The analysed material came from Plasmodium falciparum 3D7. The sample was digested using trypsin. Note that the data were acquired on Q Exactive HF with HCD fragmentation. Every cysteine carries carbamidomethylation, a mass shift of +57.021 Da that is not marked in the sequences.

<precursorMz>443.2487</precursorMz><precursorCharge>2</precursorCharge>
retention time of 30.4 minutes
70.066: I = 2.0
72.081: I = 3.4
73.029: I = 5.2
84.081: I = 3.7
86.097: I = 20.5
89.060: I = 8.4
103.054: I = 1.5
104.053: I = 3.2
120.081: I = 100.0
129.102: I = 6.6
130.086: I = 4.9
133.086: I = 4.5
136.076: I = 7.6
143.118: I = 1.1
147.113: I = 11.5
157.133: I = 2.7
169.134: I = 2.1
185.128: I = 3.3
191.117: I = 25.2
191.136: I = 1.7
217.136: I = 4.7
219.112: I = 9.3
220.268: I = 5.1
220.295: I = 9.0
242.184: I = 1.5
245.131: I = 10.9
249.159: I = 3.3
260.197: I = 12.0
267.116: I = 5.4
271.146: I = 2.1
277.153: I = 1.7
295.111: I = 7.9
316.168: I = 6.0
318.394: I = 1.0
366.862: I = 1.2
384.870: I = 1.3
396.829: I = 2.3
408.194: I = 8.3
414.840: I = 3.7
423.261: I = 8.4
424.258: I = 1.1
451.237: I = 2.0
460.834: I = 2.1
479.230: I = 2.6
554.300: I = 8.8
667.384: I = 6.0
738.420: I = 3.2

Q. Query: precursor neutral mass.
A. The calculation (m/z − 1.00728) × 2 returns 884.483 Da.

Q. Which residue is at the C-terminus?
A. Lysine [K].

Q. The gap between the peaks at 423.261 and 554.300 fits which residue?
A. Gap 131.039: methionine (M), residue mass 131.040.

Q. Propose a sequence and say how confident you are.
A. FAIMYLK
Probability correct: 99%
Competing matches: none close

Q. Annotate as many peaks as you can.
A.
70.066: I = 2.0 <n/a>
72.081: I = 3.4 <n/a>
73.029: I = 5.2 <n/a>
84.081: I = 3.7 <K-NH3 immonium>
86.097: I = 20.5 <L/I immonium>
89.060: I = 8.4 <n/a>
103.054: I = 1.5 <n/a>
104.053: I = 3.2 <M immonium>
120.081: I = 100.0 <F immonium>
129.102: I = 6.6 <y1-H2O>
130.086: I = 4.9 <y1-NH3>
133.086: I = 4.5 <n/a>
136.076: I = 7.6 <Y immonium>
143.118: I = 1.1 <n/a>
147.113: I = 11.5 <y1>
157.133: I = 2.7 <int AI-CO>
169.134: I = 2.1 <n/a>
185.128: I = 3.3 <int AI>
191.117: I = 25.2 <a2>
191.136: I = 1.7 <n/a>
217.136: I = 4.7 <int IM-CO>
219.112: I = 9.3 <b2>
220.268: I = 5.1 <n/a>
220.295: I = 9.0 <n/a>
242.184: I = 1.5 <y2-H2O>
245.131: I = 10.9 <int IM>
249.159: I = 3.3 <int YL-CO>
260.197: I = 12.0 <y2>
267.116: I = 5.4 <int MY-CO>
271.146: I = 2.1 <n/a>
277.153: I = 1.7 <int YL>
295.111: I = 7.9 <int MY>
316.168: I = 6.0 <int AIM>
318.394: I = 1.0 <n/a>
366.862: I = 1.2 <n/a>
384.870: I = 1.3 <n/a>
396.829: I = 2.3 <n/a>
408.194: I = 8.3 <int IMY>
414.840: I = 3.7 <n/a>
423.261: I = 8.4 <y3>
424.258: I = 1.1 <n/a>
451.237: I = 2.0 <n/a>
460.834: I = 2.1 <n/a>
479.230: I = 2.6 <int AIMY>
554.300: I = 8.8 <y4>
667.384: I = 6.0 <y5>
738.420: I = 3.2 <y6>

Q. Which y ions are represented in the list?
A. y1, y2, y3, y4, y5 and y6.

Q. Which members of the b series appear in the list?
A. b2.

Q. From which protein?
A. Heat shock protein 101 (PF3D7_1116800, Q8IIJ8), residues 873 to 879.

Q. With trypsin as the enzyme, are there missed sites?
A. No missed cleavages.